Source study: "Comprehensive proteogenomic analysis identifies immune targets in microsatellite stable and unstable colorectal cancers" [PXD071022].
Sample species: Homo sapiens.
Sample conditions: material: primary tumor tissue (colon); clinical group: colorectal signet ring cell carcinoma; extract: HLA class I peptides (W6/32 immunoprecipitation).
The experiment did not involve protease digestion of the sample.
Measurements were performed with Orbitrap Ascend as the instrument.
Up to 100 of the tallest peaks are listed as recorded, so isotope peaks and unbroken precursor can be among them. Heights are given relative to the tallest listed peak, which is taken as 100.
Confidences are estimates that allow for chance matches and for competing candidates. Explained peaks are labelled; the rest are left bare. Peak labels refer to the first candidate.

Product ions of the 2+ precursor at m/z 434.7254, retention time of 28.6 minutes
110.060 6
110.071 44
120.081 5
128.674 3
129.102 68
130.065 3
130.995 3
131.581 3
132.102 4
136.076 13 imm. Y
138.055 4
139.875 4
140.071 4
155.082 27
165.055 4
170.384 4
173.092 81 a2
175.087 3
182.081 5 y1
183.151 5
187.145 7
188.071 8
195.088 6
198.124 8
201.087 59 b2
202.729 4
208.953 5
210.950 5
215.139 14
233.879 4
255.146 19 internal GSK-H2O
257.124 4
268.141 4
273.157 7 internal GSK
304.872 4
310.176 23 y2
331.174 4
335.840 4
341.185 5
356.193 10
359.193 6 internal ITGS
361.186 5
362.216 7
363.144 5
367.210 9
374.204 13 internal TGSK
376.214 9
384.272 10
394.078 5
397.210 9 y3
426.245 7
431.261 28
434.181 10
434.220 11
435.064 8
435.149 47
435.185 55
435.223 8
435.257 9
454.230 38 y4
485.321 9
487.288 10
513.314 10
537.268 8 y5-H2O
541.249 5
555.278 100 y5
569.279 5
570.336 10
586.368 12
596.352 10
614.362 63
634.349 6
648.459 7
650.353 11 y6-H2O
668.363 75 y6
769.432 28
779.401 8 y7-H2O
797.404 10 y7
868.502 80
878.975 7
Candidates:
1. AEITGSKY: confident
Monoisotopic mass: 867.4338 Da
Precursor mass error: +2.8 ppm
Matched intensity: 38%
Backbone bonds with an ion: 7 of 7
Taxon: Homo sapiens
Observed mass: 867.436 Da
Order taken from the database: none